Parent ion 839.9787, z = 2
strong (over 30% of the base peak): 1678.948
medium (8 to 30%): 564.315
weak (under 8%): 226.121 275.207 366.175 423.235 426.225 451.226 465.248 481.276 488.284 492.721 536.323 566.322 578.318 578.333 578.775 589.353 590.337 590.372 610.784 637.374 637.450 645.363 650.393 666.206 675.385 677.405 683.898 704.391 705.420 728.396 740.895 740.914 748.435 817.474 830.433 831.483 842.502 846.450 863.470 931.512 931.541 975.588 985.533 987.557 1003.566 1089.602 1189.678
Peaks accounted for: 275.207 y2 +KK, 704.391 y6, 817.474 y7 +I, 931.512 y8 +N, 740.914 y13^2+, 451.226 b4, 564.315 b5 +L, 748.435 b7 +LA, 488.284 b9^2+ +NI, 1089.602 b10 +N, 645.363 b12^2+ +VT, 985.533 y9-NH3, 423.235 a4, 1678.948 p, 366.175 internal DHL, 465.248 internal VDHL
Suggested sequence: VVDHLLANINVTDKK (99%)
Elemental formula: C74H127N21O23
Mass error: +0.9 ppm
Share of listed intensity explained: 68%
Taxon: Brucella abortus

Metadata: The sample was obtained from Brucella abortus. Recorded for this sample: material: cell lysate; extract: Strep-tag affinity pull-down of MpcA (MagStrep XT beads). The proteins underwent trypsin digestion. Recorded on timsTOF Pro.